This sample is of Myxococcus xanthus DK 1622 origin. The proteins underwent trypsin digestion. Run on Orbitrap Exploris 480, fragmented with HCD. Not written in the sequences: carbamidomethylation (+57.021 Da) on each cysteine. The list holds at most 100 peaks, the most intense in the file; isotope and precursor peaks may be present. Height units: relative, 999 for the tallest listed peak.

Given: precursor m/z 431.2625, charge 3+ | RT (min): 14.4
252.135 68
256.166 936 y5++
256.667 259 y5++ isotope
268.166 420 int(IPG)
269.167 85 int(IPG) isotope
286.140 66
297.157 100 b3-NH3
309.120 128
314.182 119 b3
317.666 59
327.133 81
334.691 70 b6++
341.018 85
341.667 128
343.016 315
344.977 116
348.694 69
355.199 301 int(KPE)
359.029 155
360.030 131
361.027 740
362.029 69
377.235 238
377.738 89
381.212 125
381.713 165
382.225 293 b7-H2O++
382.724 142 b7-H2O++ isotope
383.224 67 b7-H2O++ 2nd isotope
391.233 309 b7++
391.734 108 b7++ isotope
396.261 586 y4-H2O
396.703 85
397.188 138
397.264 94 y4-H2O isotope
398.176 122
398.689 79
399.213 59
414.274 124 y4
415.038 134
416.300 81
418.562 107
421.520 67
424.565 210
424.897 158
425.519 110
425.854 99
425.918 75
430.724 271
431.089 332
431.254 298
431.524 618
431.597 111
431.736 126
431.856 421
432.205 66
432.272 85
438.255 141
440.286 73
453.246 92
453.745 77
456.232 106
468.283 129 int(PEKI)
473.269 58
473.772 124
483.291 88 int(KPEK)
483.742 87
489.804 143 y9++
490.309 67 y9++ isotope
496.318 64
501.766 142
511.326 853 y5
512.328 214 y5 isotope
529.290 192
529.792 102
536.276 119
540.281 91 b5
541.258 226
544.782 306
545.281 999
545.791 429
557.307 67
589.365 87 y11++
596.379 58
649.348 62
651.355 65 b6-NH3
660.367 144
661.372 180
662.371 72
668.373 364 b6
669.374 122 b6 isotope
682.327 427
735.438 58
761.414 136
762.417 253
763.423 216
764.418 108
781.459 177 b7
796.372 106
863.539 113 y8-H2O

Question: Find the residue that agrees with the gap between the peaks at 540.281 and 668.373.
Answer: Observed 128.092, residue mass 128.095, matched to lysine (K).

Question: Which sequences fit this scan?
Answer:
1. NAKPEKIPGLKP	0.99

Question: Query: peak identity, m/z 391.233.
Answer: The peak at m/z 391.233 comes from b7++, that is, the first 7 residues (NAKPEKI), charge 2+.

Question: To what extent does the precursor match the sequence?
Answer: Using the theoretical m/z of 431.2626, one obtains an error of -0.2 ppm.

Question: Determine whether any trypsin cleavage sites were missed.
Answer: 1 missed, following K6.

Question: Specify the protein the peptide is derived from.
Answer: acetyl-CoA C-acetyltransferase (MXAN_3791, Q1D5V0), residues 224 to 235.